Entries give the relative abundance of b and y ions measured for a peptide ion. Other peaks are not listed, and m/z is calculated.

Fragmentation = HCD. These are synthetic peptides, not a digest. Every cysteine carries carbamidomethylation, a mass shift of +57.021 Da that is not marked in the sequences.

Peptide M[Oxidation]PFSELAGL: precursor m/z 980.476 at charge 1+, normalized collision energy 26
[849.381, 29.00] [b8]
[833.440, 6.00] [y8]
[792.360, 100.00] [b7]
[736.388, 6.00] [y7]
[721.323, 85.99] [b6]
[608.238, 54.00] [b5]
[589.319, 8.00] [y6]
[502.287, 4.00] [y5]
[479.196, 21.00] [b4]
[392.164, 38.99] [b3]
[373.245, 5.00] [y4]
[245.095, 20.00] [b2]
[189.123, 2.00] [y2]

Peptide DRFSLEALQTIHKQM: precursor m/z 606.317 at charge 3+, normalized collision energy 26
[932.484, 39.99] [b8]
[885.461, 39.99] [y7]
[819.400, 100.00] [b7]
[770.418, 60.01] [b13^2+]
[757.403, 60.01] [y6]
[748.362, 39.99] [b6]
[706.370, 20.00] [b12^2+]
[656.355, 20.00] [y5]
[581.299, 20.00] [b10^2+]
[543.271, 39.99] [y4]
[410.203, 39.99] [b7^2+]
[406.212, 20.00] [y3]

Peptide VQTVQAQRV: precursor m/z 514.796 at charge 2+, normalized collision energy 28
[929.516, 4.00] [y8]
[801.458, 100.00] [y7]
[700.410, 21.00] [y6]
[601.342, 32.01] [y5]
[473.283, 14.00] [y4]
[465.262, 3.00] [y8^2+]
[456.257, 13.00] [b8^2+]
[428.250, 2.00] [b4]
[402.246, 6.00] [y3]
[329.182, 11.00] [b3]
[274.187, 4.00] [y2]
[228.134, 37.99] [b2]

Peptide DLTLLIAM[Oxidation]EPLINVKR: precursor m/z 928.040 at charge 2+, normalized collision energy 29
[1525.913, 2.00] [y13]
[1412.829, 21.00] [y12]
[1299.745, 56.01] [y11]
[1226.670, 1.00] [b11]
[1186.661, 100.00] [y10]
[1115.624, 40.99] [y9]
[1016.533, 7.00] [b9]
[968.589, 35.01] [y8]
[887.491, 6.00] [b8]
[839.546, 79.00] [y7]
[813.984, 9.00] [y14^2+]
[763.460, 12.00] [y13^2+]
[742.493, 3.00] [y6]
[740.455, 13.00] [b7]
[706.918, 15.00] [y12^2+]
[669.418, 20.00] [b6]
[650.376, 12.00] [y11^2+]
[629.409, 7.00] [y5]
[593.834, 10.00] [y10^2+]
[556.334, 75.98] [b5]
[516.325, 23.00] [y4]
[443.250, 73.00] [b4]
[402.282, 7.00] [y3]
[330.166, 50.98] [b3]
[303.214, 8.00] [y2]
[229.118, 14.00] [b2]
[175.119, 16.00] [y1]

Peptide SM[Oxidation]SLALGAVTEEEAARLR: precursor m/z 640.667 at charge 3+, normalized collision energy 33
[1301.681, 1.00] [y12]
[1173.622, 1.00] [y10]
[1074.554, 4.00] [y9]
[973.506, 1.00] [y8]
[844.464, 35.01] [y7]
[843.463, 100.00] [y16^2+]
[799.947, 28.00] [y15^2+]
[743.405, 77.98] [y14^2+]
[715.421, 3.00] [y6]
[707.886, 50.98] [y13^2+]
[651.344, 52.98] [y12^2+]
[622.833, 6.00] [y11^2+]
[587.315, 5.00] [y10^2+]
[586.378, 3.00] [y5]
[537.781, 4.00] [y9^2+]
[506.228, 2.00] [b5]
[435.191, 1.00] [b4]
[422.735, 3.00] [y7^2+]
[322.107, 13.00] [b3]
[288.203, 2.00] [y2]
[235.075, 24.00] [b2]
[175.119, 8.00] [y1]

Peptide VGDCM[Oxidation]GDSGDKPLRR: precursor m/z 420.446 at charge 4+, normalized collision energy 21
[751.239, 7.00] [b7]
[704.327, 6.00] [y12^2+]
[636.212, 2.00] [b6]
[624.312, 12.00] [y11^2+]
[579.190, 4.00] [b5]
[550.794, 40.99] [y10^2+]
[527.237, 100.00] [y14^3+]
[522.283, 15.00] [y9^2+]
[508.229, 28.00] [y13^3+]
[502.222, 5.00] [b14^3+]
[469.887, 31.01] [y12^3+]
[464.770, 58.01] [y8^2+]
[432.155, 7.00] [b4]
[421.254, 17.00] [y7^2+]
[416.544, 4.00] [y11^3+]
[392.743, 2.00] [y6^2+]
[367.532, 5.00] [y10^3+]
[348.525, 2.00] [y9^3+]
[335.230, 20.00] [y5^2+]
[310.182, 32.01] [y8^3+]
[281.172, 2.00] [y7^3+]
[272.124, 3.00] [b3]
[271.182, 1.00] [y4^2+]
[223.822, 1.00] [y5^3+]
[175.119, 2.00] [y1]
[157.097, 6.00] [b2]

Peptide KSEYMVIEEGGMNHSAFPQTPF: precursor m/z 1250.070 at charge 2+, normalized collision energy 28
[1519.663, 2.00] [y14]
[1390.621, 6.00] [y13]
[1354.602, 2.00] [b12]
[1223.561, 3.00] [b11]
[1186.022, 2.00] [y21^2+]
[1167.530, 35.01] [b21^2+]
[1145.537, 8.00] [y10]
[1119.004, 85.01] [b20^2+]
[1109.518, 39.99] [b9]
[1068.480, 35.01] [b19^2+]
[1031.495, 4.00] [y9]
[1004.451, 6.00] [b18^2+]
[980.476, 17.00] [b8]
[955.924, 52.00] [b17^2+]
[894.436, 2.00] [y8]
[882.390, 18.01] [b16^2+]
[851.433, 37.99] [b7]
[846.871, 7.00] [b15^2+]
[807.404, 2.00] [y7]
[803.355, 6.00] [b14^2+]
[738.349, 36.01] [b6]
[736.366, 25.00] [y6]
[639.281, 18.01] [b5]
[589.298, 100.00] [y5]
[508.240, 11.00] [b4]
[364.187, 42.99] [y3]
[345.177, 7.00] [b3]
[263.139, 47.00] [y2]
[216.134, 2.00] [b2]
[166.086, 2.00] [y1]

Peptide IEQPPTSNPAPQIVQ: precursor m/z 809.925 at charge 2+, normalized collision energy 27
[1472.774, 12.00] [b14]
[1373.706, 25.00] [b13]
[1260.622, 28.00] [b12]
[1248.658, 37.99] [y12]
[1151.605, 4.00] [y11]
[1132.563, 3.00] [b11]
[1035.510, 81.98] [b10]
[964.473, 3.00] [b9]
[953.505, 2.00] [y9]
[867.421, 49.00] [b8]
[866.473, 18.01] [y8]
[753.378, 28.00] [b7]
[752.430, 58.01] [y7]
[666.346, 10.00] [b6]
[655.377, 6.00] [y6]
[584.340, 100.00] [y5]
[565.298, 2.00] [b5]
[487.287, 2.00] [y4]
[468.245, 5.00] [b4]
[371.193, 46.00] [b3]
[359.229, 10.00] [y3]
[246.145, 75.00] [y2]
[243.134, 18.99] [b2]
[147.076, 75.00] [y1]

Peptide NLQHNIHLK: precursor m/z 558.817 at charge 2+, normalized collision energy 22
[970.522, 34.01] [b8]
[889.500, 60.99] [y7]
[857.438, 37.99] [b7]
[761.442, 91.02] [y6]
[720.379, 22.00] [b6]
[624.383, 37.99] [y5]
[510.340, 8.00] [y4]
[501.796, 37.99] [y8^2+]
[493.252, 18.99] [b4]
[485.764, 100.00] [b8^2+]
[445.254, 66.99] [y7^2+]
[429.222, 29.00] [b7^2+]
[397.256, 28.00] [y3]
[356.193, 32.01] [b3]
[260.197, 35.01] [y2]
[228.134, 28.00] [b2]
[147.113, 26.00] [y1]

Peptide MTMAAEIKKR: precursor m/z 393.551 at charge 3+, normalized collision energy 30
[946.550, 2.00] [y8]
[815.510, 87.01] [y7]
[744.473, 60.99] [y6]
[673.436, 39.99] [y5]
[544.393, 41.99] [y4]
[524.303, 56.98] [y9^2+]
[473.779, 77.98] [y8^2+]
[431.309, 33.01] [y3]
[408.259, 100.00] [y7^2+]
[372.740, 46.00] [y6^2+]
[337.221, 6.00] [y5^2+]
[303.214, 24.00] [y2]
[272.700, 13.00] [y4^2+]
[233.095, 42.99] [b2]
[216.158, 1.00] [y3^2+]
[175.119, 41.99] [y1]